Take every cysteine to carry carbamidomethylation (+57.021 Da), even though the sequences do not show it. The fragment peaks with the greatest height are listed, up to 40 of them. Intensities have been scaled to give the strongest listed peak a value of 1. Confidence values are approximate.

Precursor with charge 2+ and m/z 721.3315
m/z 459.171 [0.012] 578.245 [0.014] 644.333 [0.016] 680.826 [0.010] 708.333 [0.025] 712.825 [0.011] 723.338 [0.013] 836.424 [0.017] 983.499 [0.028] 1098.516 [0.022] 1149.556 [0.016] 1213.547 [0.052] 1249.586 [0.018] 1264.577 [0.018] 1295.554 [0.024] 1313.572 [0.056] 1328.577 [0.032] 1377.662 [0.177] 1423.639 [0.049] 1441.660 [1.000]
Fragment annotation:
  1441.660 parent
  1213.547 y9
  1328.577 y10
  983.499 y7
  708.333 y5
  1295.554 b10
  1098.516 y8
  1264.577 y10-CH4SO
  836.424 y6
  644.333 y5-CH4SO
  1149.556 y9-CH4SO
  459.171 b4
  712.825 parent-NH3++
Call: LDDDFKEM(+15.99)ERK
Match probability: 90%
Modified residues: oxidation on M8 | Mass error: -4.9 ppm | Bonds covered: 7 of 10 | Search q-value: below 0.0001 | Protein's organism: Mus musculus | Stretches of unproven order: E7-R10

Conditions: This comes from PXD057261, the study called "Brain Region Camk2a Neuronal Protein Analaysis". The sample was sourced from Mus musculus. Digestion protease: trypsin. Measured on timsTOF Pro.